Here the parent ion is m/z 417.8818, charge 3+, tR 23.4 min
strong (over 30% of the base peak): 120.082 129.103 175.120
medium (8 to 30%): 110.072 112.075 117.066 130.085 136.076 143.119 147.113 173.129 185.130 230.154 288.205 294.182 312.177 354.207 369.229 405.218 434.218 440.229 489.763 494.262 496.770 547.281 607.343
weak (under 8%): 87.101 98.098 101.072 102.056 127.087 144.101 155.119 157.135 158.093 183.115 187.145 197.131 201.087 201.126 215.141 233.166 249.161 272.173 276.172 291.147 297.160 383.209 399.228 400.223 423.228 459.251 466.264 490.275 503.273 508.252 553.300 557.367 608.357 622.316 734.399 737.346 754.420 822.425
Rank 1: none found
Neutral mass: 1250.624 Da

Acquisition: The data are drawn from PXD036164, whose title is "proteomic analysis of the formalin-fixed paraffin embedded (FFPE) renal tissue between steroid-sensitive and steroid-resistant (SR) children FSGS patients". Sample: Homo sapiens. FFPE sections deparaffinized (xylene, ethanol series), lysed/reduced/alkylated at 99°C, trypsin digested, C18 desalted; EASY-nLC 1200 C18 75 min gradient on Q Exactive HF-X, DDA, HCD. Sample conditions: material: kidney biopsy, formalin-fixed paraffin-embedded; clinical group: focal segmental glomerulosclerosis (children). Peptides were produced with trypsin as the protease. Fragmented by HCD.